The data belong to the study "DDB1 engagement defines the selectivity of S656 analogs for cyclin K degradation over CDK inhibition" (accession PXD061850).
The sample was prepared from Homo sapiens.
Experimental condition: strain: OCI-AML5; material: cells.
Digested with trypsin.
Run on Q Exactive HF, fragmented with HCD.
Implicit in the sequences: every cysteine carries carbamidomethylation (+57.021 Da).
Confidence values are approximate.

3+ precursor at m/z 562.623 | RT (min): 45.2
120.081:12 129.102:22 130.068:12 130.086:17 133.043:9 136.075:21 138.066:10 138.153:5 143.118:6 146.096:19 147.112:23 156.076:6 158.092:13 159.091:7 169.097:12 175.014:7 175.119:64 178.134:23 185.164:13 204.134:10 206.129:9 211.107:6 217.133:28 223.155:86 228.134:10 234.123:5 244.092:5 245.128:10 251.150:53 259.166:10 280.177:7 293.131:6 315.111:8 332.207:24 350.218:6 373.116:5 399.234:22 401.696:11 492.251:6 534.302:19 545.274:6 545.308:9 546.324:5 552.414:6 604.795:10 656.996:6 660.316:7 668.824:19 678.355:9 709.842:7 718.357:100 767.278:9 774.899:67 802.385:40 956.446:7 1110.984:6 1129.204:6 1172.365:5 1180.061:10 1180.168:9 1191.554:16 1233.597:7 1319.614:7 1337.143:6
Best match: HLVQSYRPCGALER (0.99)
Molecular formula: C72H116N24O21S
Share of listed intensity explained: 59%
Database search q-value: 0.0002
From protein: Zinc finger protein Gfi-1 (GFI1, Q99684)
Taxon: Homo sapiens
Order taken from the database: S5-R7, P8-C9, G10-E13
Ions assigned: imm C(cam) at 133.043 | imm Y at 136.075 | y1-NH3+ at 158.092 | y1+ at 175.119 | a2+ at 223.155 | internal VQ at 228.134 | b2+ at 251.150 | internal PCG at 315.111 | b3-H2O+ at 332.207 | b3+ at 350.218 | y3-H2O+ at 399.234 | y7++ at 401.696 | y5+ at 545.308 | y10++ at 604.795 | y11-NH3++ at 660.316 | y11++ at 668.824 | y12-NH3++ at 709.842 | y12++ at 718.357 | y13++ at 774.899 | y7+ at 802.385 | y10-NH3+ at 1191.554 | y11-NH3+ at 1319.614